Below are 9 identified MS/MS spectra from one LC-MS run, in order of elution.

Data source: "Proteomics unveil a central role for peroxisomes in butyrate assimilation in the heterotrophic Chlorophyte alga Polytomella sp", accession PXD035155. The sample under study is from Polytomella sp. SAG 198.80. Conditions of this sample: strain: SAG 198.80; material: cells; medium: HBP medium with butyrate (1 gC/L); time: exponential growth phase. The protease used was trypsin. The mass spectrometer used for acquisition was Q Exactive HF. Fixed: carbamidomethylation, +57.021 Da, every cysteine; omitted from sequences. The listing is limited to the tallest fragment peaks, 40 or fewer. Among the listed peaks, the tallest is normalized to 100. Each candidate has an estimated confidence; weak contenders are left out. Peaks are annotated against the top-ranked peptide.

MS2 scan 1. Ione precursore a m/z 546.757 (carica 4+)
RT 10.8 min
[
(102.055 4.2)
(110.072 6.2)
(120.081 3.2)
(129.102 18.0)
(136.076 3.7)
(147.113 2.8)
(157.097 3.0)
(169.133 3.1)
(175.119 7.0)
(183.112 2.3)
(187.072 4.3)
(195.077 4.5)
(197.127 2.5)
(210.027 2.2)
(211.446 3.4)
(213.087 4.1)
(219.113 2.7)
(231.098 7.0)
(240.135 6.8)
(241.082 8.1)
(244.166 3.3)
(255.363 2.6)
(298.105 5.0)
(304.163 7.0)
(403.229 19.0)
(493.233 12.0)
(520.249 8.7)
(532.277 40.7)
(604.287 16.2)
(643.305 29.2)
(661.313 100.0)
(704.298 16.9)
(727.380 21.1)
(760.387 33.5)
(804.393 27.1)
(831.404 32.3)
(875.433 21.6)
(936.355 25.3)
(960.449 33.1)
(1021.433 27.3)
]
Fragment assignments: [(175.119, "y1"), (304.163, "y2"), (403.229, "y3"), (532.277, "y4"), (661.313, "y5"), (760.387, "y6"), (831.404, "y7"), (960.449, "y8"), (643.305, "y5-H2O"), (241.082, "b2-H2O"), (298.105, "b3-H2O"), (1021.433, "b9-H2O"), (704.298, "b13-NH3++"), (102.055, "a1"), (231.098, "a2"), (187.072, "int EG"), (110.072, "immonium H")]
Rank 1: EEGEEKEHAGKEAVEEVER (high, 90%)

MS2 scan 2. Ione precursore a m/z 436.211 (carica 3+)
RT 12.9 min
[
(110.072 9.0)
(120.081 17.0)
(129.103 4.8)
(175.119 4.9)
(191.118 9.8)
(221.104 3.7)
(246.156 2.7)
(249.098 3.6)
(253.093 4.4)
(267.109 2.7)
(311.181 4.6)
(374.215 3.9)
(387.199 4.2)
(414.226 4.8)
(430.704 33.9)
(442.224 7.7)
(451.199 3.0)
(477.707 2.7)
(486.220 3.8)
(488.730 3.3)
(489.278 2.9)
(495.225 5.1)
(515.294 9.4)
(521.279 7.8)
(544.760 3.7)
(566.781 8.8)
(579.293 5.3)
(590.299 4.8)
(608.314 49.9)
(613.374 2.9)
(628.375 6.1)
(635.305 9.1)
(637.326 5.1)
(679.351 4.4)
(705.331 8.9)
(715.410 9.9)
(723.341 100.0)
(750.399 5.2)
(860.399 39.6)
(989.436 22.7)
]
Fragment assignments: [(175.119, "y1"), (246.156, "y2"), (374.215, "y3"), (521.279, "y4"), (608.314, "y5"), (723.341, "y6"), (860.399, "y7"), (430.704, "y7++"), (989.436, "y8"), (495.225, "y8++"), (544.760, "y9++"), (590.299, "y5-H2O"), (705.331, "y6-H2O"), (486.220, "y8-H2O++"), (191.118, "a2"), (249.098, "int EH-H2O"), (253.093, "int HD"), (267.109, "int EH"), (110.072, "immonium H"), (120.081, "immonium F")]
Rank 1: AFVEHDSFQAR (very high, 99%)

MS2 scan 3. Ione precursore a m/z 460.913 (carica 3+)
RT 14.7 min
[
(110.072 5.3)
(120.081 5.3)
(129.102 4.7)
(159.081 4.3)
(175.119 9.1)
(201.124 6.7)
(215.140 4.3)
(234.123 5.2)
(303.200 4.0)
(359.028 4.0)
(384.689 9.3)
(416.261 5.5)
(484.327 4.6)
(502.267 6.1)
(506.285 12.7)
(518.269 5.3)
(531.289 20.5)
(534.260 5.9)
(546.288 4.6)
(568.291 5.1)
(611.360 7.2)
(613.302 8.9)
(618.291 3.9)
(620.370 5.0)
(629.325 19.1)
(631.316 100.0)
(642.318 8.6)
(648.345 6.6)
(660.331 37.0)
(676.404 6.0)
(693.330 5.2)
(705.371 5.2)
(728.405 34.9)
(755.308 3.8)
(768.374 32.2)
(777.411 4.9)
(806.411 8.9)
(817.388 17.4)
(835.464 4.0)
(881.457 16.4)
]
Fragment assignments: [(175.119, "y1"), (534.260, "y5"), (631.316, "y6"), (768.374, "y7"), (384.689, "y7++"), (881.457, "y8"), (613.302, "y6-H2O"), (201.124, "int SL"), (110.072, "immonium H")]
Rank 1: ADSLLLHPSNASR (high, 90%)

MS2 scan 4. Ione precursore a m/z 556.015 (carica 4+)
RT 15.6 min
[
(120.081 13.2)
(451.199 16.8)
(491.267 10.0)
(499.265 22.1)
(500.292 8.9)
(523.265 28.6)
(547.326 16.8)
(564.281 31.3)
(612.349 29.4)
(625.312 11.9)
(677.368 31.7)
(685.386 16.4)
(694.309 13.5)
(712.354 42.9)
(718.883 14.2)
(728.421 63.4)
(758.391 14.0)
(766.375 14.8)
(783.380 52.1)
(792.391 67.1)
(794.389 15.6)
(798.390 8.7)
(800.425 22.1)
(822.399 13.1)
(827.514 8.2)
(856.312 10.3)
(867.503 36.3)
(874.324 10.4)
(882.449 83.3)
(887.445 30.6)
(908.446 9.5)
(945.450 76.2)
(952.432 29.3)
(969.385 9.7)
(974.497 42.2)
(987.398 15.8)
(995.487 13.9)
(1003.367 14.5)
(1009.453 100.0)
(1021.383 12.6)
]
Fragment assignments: [(499.265, "y4"), (612.349, "y5"), (800.425, "y7"), (887.445, "y8"), (974.497, "y9"), (1021.383, "b10"), (1003.367, "b10-H2O"), (120.081, "immonium F")]
Rank 1: FGSESHDSSSLLSSSTLSHQK (high, 90%)

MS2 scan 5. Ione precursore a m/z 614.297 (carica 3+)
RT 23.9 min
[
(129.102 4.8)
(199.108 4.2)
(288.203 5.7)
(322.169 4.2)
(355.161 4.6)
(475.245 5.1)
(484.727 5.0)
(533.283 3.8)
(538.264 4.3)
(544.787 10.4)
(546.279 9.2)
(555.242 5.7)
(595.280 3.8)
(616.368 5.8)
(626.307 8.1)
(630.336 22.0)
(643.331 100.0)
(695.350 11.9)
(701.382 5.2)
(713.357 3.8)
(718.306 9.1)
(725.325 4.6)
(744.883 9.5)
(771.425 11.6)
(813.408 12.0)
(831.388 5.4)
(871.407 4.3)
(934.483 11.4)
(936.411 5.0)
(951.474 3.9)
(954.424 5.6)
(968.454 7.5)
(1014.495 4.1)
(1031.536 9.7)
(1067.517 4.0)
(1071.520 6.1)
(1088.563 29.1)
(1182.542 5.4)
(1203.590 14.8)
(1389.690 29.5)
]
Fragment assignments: [(533.283, "y4"), (630.336, "y5"), (701.382, "y6"), (871.407, "y17++"), (695.350, "b8"), (954.424, "b11"), (1014.495, "y9-NH3"), (936.411, "b11-H2O")]
Rank 1: VSSVGHGADGSWAPATWR (high, 90%)

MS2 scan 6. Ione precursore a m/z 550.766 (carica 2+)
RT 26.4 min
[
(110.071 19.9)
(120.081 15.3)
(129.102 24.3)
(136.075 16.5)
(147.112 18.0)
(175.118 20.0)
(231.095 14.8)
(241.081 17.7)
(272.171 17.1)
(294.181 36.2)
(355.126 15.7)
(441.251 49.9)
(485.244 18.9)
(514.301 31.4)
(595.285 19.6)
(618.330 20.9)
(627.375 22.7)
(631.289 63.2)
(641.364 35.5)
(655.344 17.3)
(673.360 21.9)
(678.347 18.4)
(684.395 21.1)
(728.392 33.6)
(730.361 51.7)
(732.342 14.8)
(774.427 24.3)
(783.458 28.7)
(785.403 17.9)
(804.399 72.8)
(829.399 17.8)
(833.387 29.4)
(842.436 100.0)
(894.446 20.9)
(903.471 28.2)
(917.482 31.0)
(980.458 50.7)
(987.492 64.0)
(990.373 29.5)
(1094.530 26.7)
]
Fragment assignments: [(147.112, "y1"), (294.181, "y2"), (441.251, "y3"), (641.364, "y5"), (728.392, "y6"), (842.436, "y8"), (129.102, "y1-H2O"), (241.081, "b2-H2O"), (355.126, "b4-H2O"), (231.095, "a2"), (120.081, "immonium F")]
Rank 1: EEGGSSIFFK (very high, 99%)

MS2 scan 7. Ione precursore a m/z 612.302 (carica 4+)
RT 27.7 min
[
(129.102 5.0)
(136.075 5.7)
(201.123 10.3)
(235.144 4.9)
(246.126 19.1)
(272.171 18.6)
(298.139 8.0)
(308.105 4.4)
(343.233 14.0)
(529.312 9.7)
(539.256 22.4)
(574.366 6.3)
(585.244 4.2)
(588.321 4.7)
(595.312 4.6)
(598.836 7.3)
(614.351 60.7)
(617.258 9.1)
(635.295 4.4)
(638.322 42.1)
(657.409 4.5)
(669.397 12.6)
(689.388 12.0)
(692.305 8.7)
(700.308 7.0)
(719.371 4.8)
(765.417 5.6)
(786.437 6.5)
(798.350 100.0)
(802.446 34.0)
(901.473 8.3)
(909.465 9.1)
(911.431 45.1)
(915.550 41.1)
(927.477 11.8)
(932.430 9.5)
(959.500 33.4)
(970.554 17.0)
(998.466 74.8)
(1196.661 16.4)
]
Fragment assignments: [(343.233, "y3"), (529.312, "y4"), (657.409, "y5"), (786.437, "y6"), (970.554, "y8"), (1196.661, "y10"), (598.836, "y10++"), (129.102, "y1-H2O"), (617.258, "b10-NH3++"), (246.126, "a2"), (136.075, "immonium Y")]
Rank 1: CLNYTNHTVM[Oxidation]PEALEKWPVK (high, 90%)

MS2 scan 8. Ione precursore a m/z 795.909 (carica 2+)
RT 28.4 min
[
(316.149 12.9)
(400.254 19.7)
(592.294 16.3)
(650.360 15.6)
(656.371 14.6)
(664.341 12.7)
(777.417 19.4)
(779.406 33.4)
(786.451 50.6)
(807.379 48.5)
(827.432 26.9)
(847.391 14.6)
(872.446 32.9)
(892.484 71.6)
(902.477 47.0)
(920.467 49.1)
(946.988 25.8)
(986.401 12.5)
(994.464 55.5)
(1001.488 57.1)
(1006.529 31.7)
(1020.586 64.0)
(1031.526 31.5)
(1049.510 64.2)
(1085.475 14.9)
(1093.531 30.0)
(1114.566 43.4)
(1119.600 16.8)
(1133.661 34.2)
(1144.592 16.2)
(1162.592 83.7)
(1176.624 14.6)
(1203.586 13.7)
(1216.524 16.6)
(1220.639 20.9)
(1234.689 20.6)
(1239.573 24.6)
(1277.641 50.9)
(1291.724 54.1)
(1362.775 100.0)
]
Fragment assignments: [(656.371, "y6"), (872.446, "y8"), (1001.488, "y9"), (1114.566, "y10"), (1277.641, "y11")]
Rank 1: ALEYLESESVPTPR (high, 90%)

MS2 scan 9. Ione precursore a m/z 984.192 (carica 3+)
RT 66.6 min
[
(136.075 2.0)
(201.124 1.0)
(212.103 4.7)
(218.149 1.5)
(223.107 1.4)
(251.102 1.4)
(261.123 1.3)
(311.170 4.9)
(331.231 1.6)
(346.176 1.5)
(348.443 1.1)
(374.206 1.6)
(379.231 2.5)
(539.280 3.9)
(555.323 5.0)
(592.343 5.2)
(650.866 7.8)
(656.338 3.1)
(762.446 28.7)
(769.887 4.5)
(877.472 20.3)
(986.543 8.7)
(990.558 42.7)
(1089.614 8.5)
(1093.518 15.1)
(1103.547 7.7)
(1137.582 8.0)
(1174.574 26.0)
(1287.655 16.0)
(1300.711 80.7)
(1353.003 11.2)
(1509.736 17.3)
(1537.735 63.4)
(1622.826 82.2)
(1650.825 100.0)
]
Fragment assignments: [(218.149, "y2"), (331.231, "y3"), (592.343, "y5"), (762.446, "y7"), (877.472, "y8"), (990.558, "y9"), (1089.614, "y10"), (1300.711, "y12"), (650.866, "y12++"), (251.102, "b2"), (1093.518, "b9"), (1537.735, "b13"), (1650.825, "b14"), (201.124, "y2-NH3"), (346.176, "b3-H2O"), (223.107, "a2"), (1622.826, "a14"), (212.103, "int PN"), (261.123, "int PY"), (311.170, "int PNV"), (374.206, "int PYL"), (539.280, "int PNVLD"), (136.075, "immonium Y")]
Rank 1: YSISDEELRPYLALPNVLDGLFNLAK (high, 90%)